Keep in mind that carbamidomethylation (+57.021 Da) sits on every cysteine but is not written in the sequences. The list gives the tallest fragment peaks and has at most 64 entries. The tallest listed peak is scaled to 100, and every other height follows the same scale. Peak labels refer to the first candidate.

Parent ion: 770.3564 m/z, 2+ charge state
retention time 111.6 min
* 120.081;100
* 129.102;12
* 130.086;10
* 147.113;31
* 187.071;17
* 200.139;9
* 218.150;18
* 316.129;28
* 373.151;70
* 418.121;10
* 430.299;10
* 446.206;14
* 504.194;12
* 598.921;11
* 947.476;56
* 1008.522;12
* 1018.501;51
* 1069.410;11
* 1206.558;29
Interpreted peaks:
m/z 120.081: imm(F)
m/z 129.102: y1-H2O
m/z 130.086: y1-NH3
m/z 147.113: y1
m/z 187.071: b2
m/z 200.139: y2-H2O
m/z 218.150: y2
m/z 316.129: b3-H2O
m/z 373.151: b4-H2O
m/z 430.299: y4
m/z 504.194: b5-H2O
m/z 947.476: y9
m/z 1018.501: y10
m/z 1206.558: y12
Ranking:
1) EGFGMAGEDSELVAK	near certain
PTMs: none
Precursor error: +3.9 ppm
Share of listed intensity explained: 89%
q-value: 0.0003
Source protein: Triosephosphate isomerase (TPI2, B5YLS7)
Location: 121-135
Neutral mass: 1538.698 Da
Stretches of unproven order: E1-G2, G4-M5, G7-E11, L12-V13

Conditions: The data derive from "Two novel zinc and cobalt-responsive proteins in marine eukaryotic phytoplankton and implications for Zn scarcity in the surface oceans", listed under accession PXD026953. The study asks how marine diatoms respond at the proteome level to scarce zinc and cobalt, and identifies two Zn/Co responsive proteins (ZCRP-A and ZCRP-B). In this dataset, Thalassiosira pseudonana cultures grown with added zinc (no cobalt) or with a range of added cobalt (no zinc) were analysed by label-free global proteomics. Log-phase biomass pooled from duplicate cultures; SDS/HEPES lysis, DTT/iodoacetamide, magnetic bead (SP3-like) cleanup, overnight trypsin digestion; reverse-phase LC-MS/MS on a Q Exactive, technical triplicate injections, spectral counting. Recorded for this sample: organism: Thalassiosira pseudonana; strain: CCMP1335; material: whole cells; treatment: zinc added (no cobalt); time: log phase; medium: EDTA-buffered trace metal seawater medium. The sample was digested using trypsin. MS used: Q Exactive.